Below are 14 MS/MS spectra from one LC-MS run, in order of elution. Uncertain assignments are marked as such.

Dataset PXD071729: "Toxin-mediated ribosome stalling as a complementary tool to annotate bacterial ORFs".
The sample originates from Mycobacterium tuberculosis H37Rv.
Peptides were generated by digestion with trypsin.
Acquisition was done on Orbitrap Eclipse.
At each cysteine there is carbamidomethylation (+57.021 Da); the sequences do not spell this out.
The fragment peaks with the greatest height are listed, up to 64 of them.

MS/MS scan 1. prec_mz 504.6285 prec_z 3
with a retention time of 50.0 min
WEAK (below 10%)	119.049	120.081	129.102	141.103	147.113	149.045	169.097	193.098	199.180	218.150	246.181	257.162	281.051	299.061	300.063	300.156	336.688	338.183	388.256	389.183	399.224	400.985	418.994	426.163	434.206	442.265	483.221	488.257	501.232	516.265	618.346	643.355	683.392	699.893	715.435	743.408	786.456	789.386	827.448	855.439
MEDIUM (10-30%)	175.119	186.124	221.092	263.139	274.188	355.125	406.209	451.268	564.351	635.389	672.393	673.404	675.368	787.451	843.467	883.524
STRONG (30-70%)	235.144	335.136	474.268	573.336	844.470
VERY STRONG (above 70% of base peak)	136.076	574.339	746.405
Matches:
1) ILGHAHPAVVEAVAK	80%
Neutral mass: 1510.864 Da
Fragment assignments: y1-H2O 129.102, y1 147.113, a2 199.180, y2 218.150, y4 388.256, b8^2 399.224, y9^2 442.265, y13^2 643.355, b14^2 683.392, y14^2 699.893, y7 715.435, y9 883.524

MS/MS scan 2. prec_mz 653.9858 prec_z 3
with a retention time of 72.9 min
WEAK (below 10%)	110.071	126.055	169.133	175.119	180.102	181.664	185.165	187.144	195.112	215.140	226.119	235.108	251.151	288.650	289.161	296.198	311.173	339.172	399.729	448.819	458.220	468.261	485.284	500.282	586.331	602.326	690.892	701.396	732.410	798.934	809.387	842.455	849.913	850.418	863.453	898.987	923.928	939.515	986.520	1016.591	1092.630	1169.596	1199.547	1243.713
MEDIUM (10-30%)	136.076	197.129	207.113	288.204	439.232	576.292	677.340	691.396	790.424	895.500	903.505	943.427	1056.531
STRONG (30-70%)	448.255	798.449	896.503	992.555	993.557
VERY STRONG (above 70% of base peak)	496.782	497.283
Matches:
1) IM(ox)VQAWDRVDNDPDIR at M+1	45%
Neutral mass: 1958.936 Da (M+1 peak)
Fragment assignments: y1 175.119, b2-CH4SO 197.129, y2 288.204, b3-CH4SO 296.198, y4 500.282, y14^2 849.913, y14^2 isotope 850.418

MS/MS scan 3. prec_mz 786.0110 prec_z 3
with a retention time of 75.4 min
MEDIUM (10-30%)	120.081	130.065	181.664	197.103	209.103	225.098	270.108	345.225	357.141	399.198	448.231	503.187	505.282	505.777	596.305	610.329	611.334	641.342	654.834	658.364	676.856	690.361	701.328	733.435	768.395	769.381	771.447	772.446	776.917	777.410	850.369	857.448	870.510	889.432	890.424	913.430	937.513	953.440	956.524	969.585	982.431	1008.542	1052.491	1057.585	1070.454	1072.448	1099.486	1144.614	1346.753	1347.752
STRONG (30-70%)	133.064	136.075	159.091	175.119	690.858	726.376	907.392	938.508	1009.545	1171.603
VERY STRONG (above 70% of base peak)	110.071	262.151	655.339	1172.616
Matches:
1) AHTPASNYGAEWYGSAEDICR at M+1	90%
Chemical formula: C101H143N29O35S
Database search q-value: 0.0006
Organism: Mycobacterium tuberculosis
Neutral mass: 2355.011 Da (M+1 peak)
Fragment assignments: immonium H 110.071, immonium Y 136.075, immonium W 159.091, y1 175.119, b2 209.103, y3 448.231, y7 850.369, y8 907.392, y9 1070.454, b11 1099.486

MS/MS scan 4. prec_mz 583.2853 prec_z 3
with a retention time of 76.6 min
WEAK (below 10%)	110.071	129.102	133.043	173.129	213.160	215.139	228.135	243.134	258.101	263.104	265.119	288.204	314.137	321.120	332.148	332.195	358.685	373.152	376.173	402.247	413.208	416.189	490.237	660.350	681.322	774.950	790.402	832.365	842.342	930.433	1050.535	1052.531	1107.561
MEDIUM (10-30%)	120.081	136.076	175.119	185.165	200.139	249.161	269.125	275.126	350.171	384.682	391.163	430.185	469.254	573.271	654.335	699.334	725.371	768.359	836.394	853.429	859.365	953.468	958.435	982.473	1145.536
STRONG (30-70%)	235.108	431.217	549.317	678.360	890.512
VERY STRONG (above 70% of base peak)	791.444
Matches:
1) N(deam)FQVIYEQANAHGQK	98%
Chemical formula: C77H114N22O25
Error: +0.9 ppm
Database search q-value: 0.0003
Neutral mass: 1746.834 Da
Fragment assignments: immonium H 110.071, immonium F 120.081, y1-H2O 129.102, immonium Y 136.076, a2 235.108, b2 263.104, y3 332.195, b3-H2O 373.152, b3 391.163, y4 469.254, b4 490.237, y10^2 573.271, y6 654.335, y7 725.371, y8 853.429, y9 982.473, y10 1145.536

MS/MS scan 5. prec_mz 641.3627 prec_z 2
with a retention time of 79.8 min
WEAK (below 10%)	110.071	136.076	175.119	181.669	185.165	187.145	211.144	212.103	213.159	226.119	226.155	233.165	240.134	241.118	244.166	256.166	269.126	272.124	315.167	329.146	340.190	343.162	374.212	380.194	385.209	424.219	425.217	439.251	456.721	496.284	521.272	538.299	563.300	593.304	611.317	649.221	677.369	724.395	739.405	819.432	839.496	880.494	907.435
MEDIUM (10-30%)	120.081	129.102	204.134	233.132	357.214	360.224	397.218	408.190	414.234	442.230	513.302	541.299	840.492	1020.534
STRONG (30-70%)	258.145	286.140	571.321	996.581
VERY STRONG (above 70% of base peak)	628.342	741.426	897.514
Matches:
1) N(deam)GIVGVIGPNGVGK	98%
Chemical formula: C56H96N16O18
Error: +1.6 ppm
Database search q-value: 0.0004
Organism: Mycobacterium tuberculosis
Neutral mass: 1280.711 Da
Fragment assignments: y1-H2O 129.102, internal IV-CO 185.165, y2 204.134, internal PN 212.103, internal IV 213.159, internal VGV 256.166, a3 258.145, internal GPN 269.126, b3 286.140, a4 357.214, y4 360.224, b4 385.209, a5 414.234, b5-H2O 424.219, internal PNGVG 425.217, b5 442.230, a6 513.302, b6 541.299, y6 571.321, y7-NH3 611.317, y7 628.342, y8-NH3 724.395, y8 741.426, y9 840.492, y10-NH3 880.494, y10 897.514, y11 996.581

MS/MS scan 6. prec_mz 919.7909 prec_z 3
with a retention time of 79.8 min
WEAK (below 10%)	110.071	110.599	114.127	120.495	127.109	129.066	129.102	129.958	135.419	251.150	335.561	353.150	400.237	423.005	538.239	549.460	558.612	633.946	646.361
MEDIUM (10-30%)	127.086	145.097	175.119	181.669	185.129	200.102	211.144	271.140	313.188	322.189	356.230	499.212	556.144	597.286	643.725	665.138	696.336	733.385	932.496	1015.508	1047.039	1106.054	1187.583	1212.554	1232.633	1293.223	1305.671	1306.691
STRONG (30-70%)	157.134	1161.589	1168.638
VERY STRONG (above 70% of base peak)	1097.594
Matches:
1) ALAGATDGATATSADLHAPM(ox)ALSSSSPLR at M+1	90%
Chemical formula: C114H190N34O43S
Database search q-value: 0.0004
Organism: Mycobacterium tuberculosis
Neutral mass: 2756.351 Da (M+1 peak)
Fragment assignments: immonium H 110.071, a2 157.134, y1 175.119, b2 185.129, internal AGA 200.102, b4 313.188, internal LHA 322.189, y7 733.385, y11-CH4SO 1097.594, y11 1161.589, y12-CH4SO 1168.638, y12 1232.633

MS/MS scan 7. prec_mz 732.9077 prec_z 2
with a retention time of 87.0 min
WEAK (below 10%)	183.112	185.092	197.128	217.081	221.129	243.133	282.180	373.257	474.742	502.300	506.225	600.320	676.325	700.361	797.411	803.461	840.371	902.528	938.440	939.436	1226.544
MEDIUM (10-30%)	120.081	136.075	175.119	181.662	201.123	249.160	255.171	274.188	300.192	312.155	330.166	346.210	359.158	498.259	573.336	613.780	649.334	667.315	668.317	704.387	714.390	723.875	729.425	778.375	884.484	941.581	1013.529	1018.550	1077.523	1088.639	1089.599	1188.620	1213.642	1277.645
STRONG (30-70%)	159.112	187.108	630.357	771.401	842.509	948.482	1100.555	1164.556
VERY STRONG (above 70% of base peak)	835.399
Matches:
1) SSTTFVIVGGGLAGAK	90%
Chemical formula: C65H109N17O21
Error: +1.7 ppm
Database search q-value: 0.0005
Organism: Mycobacterium tuberculosis
Neutral mass: 1463.801 Da
Fragment assignments: immonium F 120.081, y2-NH3 201.123, y4 346.210, b4-H2O 359.158, b5-H2O 506.225, y7 573.336, y8 630.357, y9 729.425, y10 842.509, y11 941.581, y12 1088.639

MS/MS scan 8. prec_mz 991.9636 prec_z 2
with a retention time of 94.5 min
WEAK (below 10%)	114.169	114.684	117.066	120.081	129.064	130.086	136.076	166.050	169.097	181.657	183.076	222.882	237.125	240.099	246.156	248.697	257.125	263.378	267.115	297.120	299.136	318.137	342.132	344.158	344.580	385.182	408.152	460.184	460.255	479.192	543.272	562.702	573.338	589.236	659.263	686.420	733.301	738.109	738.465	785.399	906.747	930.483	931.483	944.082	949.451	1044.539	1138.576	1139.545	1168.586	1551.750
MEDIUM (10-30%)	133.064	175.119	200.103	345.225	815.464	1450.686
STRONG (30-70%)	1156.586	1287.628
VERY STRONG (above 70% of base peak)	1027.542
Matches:
1) AQGSSTYMEPDEILDVAR at M+1	99%
Chemical formula: C83H132N22O32S
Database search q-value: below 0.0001
Organism: Mycobacterium tuberculosis
Neutral mass: 1981.913 Da (M+1 peak)
Fragment assignments: immonium Y 136.076, y1 175.119, b2-NH3 183.076, b2 200.103, b3-NH3 240.099, y2 246.156, b3 257.125, internal EPD 342.132, b4 344.158, y3 345.225, y4 460.255, y5 573.338, y6 686.420, y7 815.464, y8 930.483, y8 isotope 931.483, y9 1027.542, y10-H2O 1138.576, y10-NH3 1139.545, y10 1156.586, y11 1287.628, y12 1450.686, y13 1551.750

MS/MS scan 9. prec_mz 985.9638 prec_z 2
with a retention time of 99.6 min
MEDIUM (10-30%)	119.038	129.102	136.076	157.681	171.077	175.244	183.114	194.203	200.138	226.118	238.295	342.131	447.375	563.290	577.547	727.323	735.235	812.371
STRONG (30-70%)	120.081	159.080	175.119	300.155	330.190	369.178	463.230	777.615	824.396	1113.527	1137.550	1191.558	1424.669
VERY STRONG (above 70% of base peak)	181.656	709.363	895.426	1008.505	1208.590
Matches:
1) ADIVM(ox)SEAEIADFVNSSR at M+1	99%
Chemical formula: C82H132N22O32S
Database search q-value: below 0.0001
Organism: Mycobacterium tuberculosis
Neutral mass: 1969.913 Da (M+1 peak)
Fragment assignments: immonium F 120.081, y1 175.119, b3 300.155, y4 463.230, y6 709.363, y7 824.396, y8 895.426, y9 1008.505, y10 1137.550, y11-NH3 1191.558, y11 1208.590, y13 1424.669

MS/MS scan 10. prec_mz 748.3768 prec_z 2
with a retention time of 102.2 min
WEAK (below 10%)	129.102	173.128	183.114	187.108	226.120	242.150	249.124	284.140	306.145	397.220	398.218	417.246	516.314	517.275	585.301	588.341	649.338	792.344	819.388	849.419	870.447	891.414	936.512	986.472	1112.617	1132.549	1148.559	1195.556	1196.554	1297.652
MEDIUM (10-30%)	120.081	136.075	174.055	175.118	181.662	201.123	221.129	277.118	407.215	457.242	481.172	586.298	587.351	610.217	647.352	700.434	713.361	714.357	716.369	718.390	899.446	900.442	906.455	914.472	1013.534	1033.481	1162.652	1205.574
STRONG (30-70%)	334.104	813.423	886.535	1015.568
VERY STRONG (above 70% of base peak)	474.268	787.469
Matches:
1) DW(diox)FEVSLIPTTR	90%
Chemical formula: C68H102N16O22
Error: +2.4 ppm
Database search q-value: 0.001
Organism: Mycobacterium tuberculosis
Neutral mass: 1494.739 Da
Fragment assignments: immonium F 120.081, internal SL-CO 173.128, y1 175.118, internal SL-H2O 183.114, internal VS 187.108, internal SL 201.123, internal FE-CO 249.124, internal FE 277.118, b2 334.104, y4-NH3 457.242, y4 474.268, b3 481.172, y5 587.351, b4 610.217, y6 700.434, y7 787.469, y8 886.535, y9 1015.568, y10 1162.652

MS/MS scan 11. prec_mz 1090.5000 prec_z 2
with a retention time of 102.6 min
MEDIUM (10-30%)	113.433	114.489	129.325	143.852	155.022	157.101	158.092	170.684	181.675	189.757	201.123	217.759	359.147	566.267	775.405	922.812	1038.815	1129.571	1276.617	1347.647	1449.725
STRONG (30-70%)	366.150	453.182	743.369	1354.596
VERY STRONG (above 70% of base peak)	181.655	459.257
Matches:
1) SFM(ox)AFLIDAYTEDEAPNTK at M+1	40%
Neutral mass: 2178.985 Da (M+1 peak)
Fragment assignments: internal FM(ox)A 366.150, b4 453.182, y4 459.257, b11 1276.617

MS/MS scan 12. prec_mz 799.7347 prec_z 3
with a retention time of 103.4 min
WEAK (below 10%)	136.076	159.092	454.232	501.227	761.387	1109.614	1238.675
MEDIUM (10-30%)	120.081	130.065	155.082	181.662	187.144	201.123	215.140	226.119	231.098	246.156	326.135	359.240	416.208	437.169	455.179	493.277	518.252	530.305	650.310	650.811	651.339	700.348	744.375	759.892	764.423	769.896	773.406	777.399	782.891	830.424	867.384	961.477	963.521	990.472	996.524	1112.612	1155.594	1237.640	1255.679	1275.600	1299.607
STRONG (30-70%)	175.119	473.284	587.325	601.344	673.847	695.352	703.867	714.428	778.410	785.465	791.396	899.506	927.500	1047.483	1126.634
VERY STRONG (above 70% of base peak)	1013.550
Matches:
1) LHLEPGM(ox)TLLDIGCGWGGGLQR at M+1	85%
Chemical formula: C104H166N30O31S2
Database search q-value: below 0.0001
Organism: Mycobacterium tuberculosis
Neutral mass: 2396.182 Da (M+1 peak)
Fragment assignments: immonium W 159.092, y1 175.119, y4 473.284, b4 493.277, y5 530.305, y6 587.325, b13^2 703.867, y7 773.406, y8 830.424, y9 990.472, y10 1047.483, y12 1275.600

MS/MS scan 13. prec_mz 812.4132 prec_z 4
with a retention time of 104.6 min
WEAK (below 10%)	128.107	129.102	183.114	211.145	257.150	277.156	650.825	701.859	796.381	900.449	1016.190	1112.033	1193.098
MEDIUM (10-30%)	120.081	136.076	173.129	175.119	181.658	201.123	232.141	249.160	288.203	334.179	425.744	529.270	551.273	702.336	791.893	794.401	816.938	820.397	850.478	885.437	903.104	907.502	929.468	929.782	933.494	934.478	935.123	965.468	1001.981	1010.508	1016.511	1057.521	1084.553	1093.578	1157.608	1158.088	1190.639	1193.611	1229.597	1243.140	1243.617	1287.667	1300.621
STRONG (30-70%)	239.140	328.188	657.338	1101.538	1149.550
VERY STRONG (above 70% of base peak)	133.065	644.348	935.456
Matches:
1) VTSSATSQVAFFSYHAPHPEDLLSIVGTQR at M+1	60%
Neutral mass: 3245.624 Da (M+1 peak)
Fragment assignments: immonium F 120.081, immonium Y 136.076, a2 173.129, y1 175.119, b2-H2O 183.114, b2 201.123, b6-H2O 529.270, y15^2 816.938, y24^3 900.449, y18^2 1010.508, y21^2 1193.098, b23^2 1243.617

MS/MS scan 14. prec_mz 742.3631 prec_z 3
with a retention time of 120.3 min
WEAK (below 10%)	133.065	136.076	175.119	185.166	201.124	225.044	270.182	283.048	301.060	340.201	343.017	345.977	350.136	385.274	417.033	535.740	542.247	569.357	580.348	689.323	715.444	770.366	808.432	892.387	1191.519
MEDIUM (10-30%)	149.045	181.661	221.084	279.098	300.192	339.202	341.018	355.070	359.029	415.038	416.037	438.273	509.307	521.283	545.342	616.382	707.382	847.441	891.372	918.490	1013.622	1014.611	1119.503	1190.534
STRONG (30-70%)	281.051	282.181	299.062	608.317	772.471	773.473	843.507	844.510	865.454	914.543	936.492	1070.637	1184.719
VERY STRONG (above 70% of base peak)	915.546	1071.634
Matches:
1) YDAPLESDIDAVAGTVSGW(kyn)VR	85%
Chemical formula: C97H149N25O35
Error: +1.2 ppm
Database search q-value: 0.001
Organism: Mycobacterium tuberculosis
Neutral mass: 2224.067 Da
Fragment assignments: immonium Y 136.076, y1 175.119, b2 279.098, internal APL 282.181, b3 350.136, y4 521.283, internal PLESD 542.247, y5 608.317, b6 689.323, y6 707.382, y7 808.432, y8-H2O 847.441, y8 865.454, b8 891.372, y9-H2O 918.490, y9 936.492, b11 1190.534